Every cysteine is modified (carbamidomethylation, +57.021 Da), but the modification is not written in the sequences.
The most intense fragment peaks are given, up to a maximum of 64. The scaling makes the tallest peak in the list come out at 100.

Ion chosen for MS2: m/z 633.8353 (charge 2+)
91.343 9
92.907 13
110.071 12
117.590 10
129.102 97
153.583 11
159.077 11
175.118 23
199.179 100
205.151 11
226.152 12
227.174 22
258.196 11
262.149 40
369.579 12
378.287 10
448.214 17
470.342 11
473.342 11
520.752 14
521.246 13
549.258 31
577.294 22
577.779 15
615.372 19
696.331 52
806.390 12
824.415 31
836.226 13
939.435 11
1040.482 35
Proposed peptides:
1. IITDKFTGQ(+0.98)SR [almost certain]
Elemental formula: C55H91N15O19 | Calculated monoisotopic mass: 1265.6616 Da | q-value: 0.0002 | Residues whose order the peaks leave open: G8-Q9
Ion assignments:
mz,ion
175.118,y1
262.149,y2
448.214,y4
549.258,y5
696.331,y6
824.415,y7
939.435,y8
1040.482,y9
520.752,y9^2+
577.294,y10^2+
227.174,b2
199.179,a2
159.077,int(TG)

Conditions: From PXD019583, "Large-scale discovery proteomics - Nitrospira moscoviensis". Source organism: Nitrospira moscoviensis. The peptides come from proteins digested with trypsin. Data were collected on Q Exactive.